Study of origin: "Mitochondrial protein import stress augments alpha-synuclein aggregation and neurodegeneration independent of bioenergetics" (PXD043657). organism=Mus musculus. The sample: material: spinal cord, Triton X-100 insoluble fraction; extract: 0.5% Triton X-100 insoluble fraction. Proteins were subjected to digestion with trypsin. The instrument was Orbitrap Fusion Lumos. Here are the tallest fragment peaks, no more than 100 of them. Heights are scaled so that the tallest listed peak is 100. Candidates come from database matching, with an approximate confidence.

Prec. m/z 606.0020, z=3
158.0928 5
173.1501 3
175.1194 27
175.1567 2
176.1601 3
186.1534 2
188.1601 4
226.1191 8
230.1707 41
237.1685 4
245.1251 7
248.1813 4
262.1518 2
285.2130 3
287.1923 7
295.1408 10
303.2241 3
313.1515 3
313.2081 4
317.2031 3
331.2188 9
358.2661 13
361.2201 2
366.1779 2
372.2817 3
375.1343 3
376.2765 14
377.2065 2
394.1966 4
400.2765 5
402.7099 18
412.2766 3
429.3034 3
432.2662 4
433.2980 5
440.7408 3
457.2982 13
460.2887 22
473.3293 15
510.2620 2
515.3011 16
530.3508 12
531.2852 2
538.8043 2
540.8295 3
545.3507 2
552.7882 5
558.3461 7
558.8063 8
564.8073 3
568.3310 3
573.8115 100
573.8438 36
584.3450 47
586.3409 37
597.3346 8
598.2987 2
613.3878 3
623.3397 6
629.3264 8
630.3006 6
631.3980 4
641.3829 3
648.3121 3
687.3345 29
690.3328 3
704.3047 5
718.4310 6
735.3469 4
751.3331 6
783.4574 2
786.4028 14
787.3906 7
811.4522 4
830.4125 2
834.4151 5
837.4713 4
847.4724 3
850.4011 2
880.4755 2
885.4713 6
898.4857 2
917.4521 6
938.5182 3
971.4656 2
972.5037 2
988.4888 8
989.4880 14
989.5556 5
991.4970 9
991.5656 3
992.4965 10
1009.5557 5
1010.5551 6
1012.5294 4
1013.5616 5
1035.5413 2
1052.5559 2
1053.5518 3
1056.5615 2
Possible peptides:
1. [TMT6plex]-TPSAPQSAESTGPK[TMT6plex], 0.99
Modified residues: a TMT 6/10/11-plex tag on the N-terminus and a TMT 6/10/11-plex tag on K14 | Calculated monoisotopic mass: 1814.9780 Da | Precursor error: +3.4 ppm | Bonds covered: 11 of 13 | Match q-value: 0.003 | Protein match: 480-kDa ankyrinG (Ank3, W6PPR4) | Position in protein: 2127-2140 | Organism: Mus musculus | Neutral mass: 1814.984 Da
Fragment matches: cleaved tag 230.1707, y2++ 237.1685, a1+ 303.2241, b1+ 331.2188, y1-H2O+ 358.2661, y1+ 376.2765, a2+ 400.2765, y2+ 473.3293, b3+ 515.3011, y3+ 530.3508, a4+ 558.3461, b4-H2O+ 568.3310, b4+ 586.3409, y4-H2O+ 613.3878, y4+ 631.3980, y5+ 718.4310, a6+ 783.4574, b6+ 811.4522, y6+ 847.4724, b7-H2O+ 880.4755, b7+ 898.4857